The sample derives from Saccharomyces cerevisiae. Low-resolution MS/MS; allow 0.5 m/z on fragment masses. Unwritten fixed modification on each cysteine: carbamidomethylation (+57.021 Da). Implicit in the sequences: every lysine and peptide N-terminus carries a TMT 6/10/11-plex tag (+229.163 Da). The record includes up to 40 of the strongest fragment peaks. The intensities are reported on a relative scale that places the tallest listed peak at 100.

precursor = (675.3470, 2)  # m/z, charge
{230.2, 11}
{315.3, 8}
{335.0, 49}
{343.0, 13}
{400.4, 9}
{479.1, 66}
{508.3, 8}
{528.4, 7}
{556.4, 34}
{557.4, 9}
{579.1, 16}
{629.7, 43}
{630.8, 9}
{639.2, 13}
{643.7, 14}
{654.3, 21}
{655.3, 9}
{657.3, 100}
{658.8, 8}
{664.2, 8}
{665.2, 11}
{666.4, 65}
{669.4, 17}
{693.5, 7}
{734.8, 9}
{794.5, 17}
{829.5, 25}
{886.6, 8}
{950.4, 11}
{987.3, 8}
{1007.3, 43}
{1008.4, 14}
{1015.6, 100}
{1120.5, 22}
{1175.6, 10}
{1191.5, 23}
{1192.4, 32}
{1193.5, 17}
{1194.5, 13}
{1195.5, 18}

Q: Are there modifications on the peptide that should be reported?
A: None to report.

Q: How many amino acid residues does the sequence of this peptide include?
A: Length: 10 residues.

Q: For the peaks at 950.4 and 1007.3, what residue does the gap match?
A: With a residue mass of 57.0, glycine (G) matches the gap of 56.9.

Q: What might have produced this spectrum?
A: LGGVLCGECR, 0.99

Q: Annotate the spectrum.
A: 335.0: y2 +CR | 794.5: y6 | 950.4: y8 +GV | 1007.3: y9 +G | 343.0: b1 +L | 400.4: b2 +G | 556.4: b4 +GV | 669.4: b5 +L | 829.5: b6 +C | 886.6: b7 +G | 1015.6: b8 +E | 508.3: b8^2 | 1175.6: b9 +C | 664.2: y5-NH3 | 315.3: a1 | 528.4: a4 | 666.4: precursor-H2O^2 | 557.4: b4 13C | 1008.4: y9 13C

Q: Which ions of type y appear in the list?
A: y2, y6, y8 and y9.